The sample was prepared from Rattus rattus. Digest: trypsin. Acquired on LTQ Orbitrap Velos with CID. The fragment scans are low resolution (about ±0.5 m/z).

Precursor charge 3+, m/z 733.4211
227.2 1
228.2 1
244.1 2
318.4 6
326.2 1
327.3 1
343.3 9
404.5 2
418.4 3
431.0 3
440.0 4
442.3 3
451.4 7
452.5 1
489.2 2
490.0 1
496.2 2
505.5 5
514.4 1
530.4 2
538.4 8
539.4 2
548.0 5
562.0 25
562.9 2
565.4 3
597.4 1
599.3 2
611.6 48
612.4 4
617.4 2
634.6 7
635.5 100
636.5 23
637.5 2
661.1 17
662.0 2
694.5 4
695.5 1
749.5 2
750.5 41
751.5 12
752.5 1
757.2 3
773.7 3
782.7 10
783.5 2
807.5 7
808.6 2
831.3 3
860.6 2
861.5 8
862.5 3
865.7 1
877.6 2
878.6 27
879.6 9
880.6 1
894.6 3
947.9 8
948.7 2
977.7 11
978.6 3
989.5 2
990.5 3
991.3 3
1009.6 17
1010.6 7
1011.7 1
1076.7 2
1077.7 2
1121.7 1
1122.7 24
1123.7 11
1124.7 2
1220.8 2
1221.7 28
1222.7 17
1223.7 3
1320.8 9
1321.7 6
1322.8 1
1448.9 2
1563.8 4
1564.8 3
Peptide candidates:
#1 (+304.21)-LFEISDIVVQDPSK(+304.21) (prob. 99%)
Theoretical neutral mass: 2197.2456 Da; Precursor mass error: -1.9 ppm; Order not fixed by the main ion series: none
Assigned peaks: y3++ 318.4; b1 418.4; y5++ 440.0; y1 451.4; y1 iso1 452.5; y2 538.4; y2 iso1 539.4; b7++ 562.0; b2 565.4; b8++ 611.6; y3-H2O 617.4; y3 635.5; y3 iso1 636.5; b9++ 661.1; b3 694.5; b3 iso1 695.5; y4 750.5; y4 iso1 751.5; b11++ 782.7; b4 807.5; b4 iso1 808.6; y5-NH3 861.5; y5-NH3 iso1 862.5; y5 878.6; y5 iso1 879.6; b5 894.6; y6 977.7; y6 iso1 978.6; b6 1009.6; b6 iso1 1010.6; y7 1076.7; y7 iso1 1077.7; b7 1122.7; b7 iso1 1123.7; b8 1221.7; b8 iso1 1222.7; b9 1320.8; b9 iso1 1321.7; b10 1448.9; b11 1563.8; b11 iso1 1564.8